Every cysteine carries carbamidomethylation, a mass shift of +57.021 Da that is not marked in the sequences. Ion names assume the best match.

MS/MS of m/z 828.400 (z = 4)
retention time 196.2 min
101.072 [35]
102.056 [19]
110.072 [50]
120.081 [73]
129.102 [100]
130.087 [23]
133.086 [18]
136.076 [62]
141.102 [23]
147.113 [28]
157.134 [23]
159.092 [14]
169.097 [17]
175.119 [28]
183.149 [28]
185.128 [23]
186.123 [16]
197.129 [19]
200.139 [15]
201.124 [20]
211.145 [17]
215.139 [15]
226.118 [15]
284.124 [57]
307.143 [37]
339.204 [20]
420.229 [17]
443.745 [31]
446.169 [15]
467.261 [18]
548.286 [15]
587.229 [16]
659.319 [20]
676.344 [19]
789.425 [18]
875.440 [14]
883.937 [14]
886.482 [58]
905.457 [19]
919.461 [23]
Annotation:
147.113	y1
307.143	y2
420.229	y3
548.286	y4
676.344	y5
789.425	y6
886.482	y7
443.745	y7^2
446.169	b4
883.937	b16^2
919.461	b17^2
129.102	y1-18
130.087	y1-17
659.319	y5-17
226.118	GAP internal
284.124	PAD internal
339.204	PLQ internal
467.261	PLQQ internal
587.229	PADTSD internal
101.072	immonium Q
102.056	immonium E
110.072	immonium H
Best hit: MAQDLKDIIEHLNTSGAPADTSDPLQQICK with an M+1 precursor (leaning) or MAQDLKDIIEHLN[Deamidated]TSGAPADTSDPLQQICK (doubtful)
Deamidation and a 13C precursor both add about 1 Da.
From protein: Nuclear pore glycoprotein p62 (NUP62, P37198); Protein positions: 447-476; Organism: Homo sapiens

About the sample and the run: Sample: Homo sapiens. Cytoplasmic protein fraction of PBMCs, tryptic digest, shotgun LC-MS/MS on a Q Exactive. Sample details: material: peripheral blood mononuclear cells; treatment: inflammatory stimulation plus dexamethasone; extract: cytoplasmic proteins. Protease: trypsin. Fragmentation mode: HCD.